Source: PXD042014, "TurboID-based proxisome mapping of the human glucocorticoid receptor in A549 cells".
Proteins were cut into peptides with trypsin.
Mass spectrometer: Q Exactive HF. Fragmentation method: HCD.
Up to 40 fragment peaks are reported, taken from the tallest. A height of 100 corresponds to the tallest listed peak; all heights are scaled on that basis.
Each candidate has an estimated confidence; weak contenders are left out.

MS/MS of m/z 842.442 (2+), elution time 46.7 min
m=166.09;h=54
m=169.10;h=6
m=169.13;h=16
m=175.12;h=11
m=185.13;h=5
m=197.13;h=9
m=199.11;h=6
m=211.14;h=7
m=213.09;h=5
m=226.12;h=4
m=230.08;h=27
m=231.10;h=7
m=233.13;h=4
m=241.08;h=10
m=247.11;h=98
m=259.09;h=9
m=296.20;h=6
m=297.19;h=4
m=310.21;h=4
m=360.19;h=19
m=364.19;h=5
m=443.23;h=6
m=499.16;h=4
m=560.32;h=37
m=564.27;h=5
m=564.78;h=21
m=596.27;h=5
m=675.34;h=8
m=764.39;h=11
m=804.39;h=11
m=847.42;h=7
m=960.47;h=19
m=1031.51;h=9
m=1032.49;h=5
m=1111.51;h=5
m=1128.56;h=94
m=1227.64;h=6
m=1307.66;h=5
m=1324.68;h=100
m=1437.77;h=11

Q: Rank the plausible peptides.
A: VM(+15.99)IPVPAGVEDGQTVR [almost certain]

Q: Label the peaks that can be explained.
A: 1324.68 -> y13 | 247.11 -> b2 | 1128.56 -> y11 | 560.32 -> y5 | 564.78 -> y11++ | 960.47 -> y9 | 360.19 -> b3 | 169.13 -> int PV-CO | 175.12 -> y1 | 1437.77 -> y14 | 804.39 -> y7 | 1031.51 -> y10 | 197.13 -> int PV | 675.34 -> y6 | 211.14 -> int IP | 1227.64 -> y12 | 169.10 -> int PA | 296.20 -> b3-CH4SO | 1307.66 -> y13-NH3 | 226.12 -> int PAG | 310.21 -> int IPV

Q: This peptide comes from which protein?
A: DnaJ homolog subfamily A member 3, mitochondrial (DNAJA3, Q96EY1), residues 304 to 319.

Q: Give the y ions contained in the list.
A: y1, y5, y6, y7, y9, y10, y11, y12, y13 and y14.

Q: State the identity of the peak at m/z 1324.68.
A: At m/z 1324.68 the ion is y13, which denotes the last 13 residues (PVPAGVEDGQTVR), charge 1+.